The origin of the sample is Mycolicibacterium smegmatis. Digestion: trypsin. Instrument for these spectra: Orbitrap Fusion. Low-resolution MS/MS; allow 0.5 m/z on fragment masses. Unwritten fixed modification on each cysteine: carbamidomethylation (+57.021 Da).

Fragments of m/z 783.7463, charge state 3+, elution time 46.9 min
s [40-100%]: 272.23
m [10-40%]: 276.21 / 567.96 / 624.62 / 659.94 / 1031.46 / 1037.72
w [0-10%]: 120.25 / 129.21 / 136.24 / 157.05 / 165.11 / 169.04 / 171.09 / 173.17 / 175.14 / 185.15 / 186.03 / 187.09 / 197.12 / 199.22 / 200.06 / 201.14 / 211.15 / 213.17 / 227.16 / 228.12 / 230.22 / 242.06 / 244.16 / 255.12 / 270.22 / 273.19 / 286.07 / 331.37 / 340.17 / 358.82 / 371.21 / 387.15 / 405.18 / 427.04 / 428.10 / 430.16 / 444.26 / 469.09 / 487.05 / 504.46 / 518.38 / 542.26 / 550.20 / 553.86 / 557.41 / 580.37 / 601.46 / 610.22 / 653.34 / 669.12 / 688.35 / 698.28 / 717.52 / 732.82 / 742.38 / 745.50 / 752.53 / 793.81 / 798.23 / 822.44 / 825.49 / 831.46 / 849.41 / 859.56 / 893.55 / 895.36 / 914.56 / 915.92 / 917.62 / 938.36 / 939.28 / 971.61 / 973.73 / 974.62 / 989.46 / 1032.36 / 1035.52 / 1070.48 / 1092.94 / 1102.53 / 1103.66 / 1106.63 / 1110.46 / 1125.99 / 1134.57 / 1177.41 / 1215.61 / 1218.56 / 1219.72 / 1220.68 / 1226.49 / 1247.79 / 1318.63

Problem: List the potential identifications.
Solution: FQQAGHRPIVLAGGATGMIGDPR
Reliability: confident, 99%

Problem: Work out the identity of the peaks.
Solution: 272.23 = y2; 276.21 = b2; 624.62 = b11++; 1037.72 = y21++; 567.96 = b10++; 659.94 = b12++; 1031.46 = y11; 518.38 = b9++; 745.50 = y7; 175.14 = y1; 752.53 = b15++; 1035.52 = b9; 557.41 = y5; 1134.57 = b10; 1247.79 = b11; 444.26 = y4; 1032.36 = y11 iso1; 825.49 = b7; 1215.61 = y13; 917.62 = y9; 1102.53 = y12; 1103.66 = y12 iso1

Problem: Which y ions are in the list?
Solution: y1, y2, y4, y5, y7, y9, y11, y12, y13 and y21.

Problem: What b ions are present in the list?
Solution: b2, b7, b9, b10, b11, b12 and b15.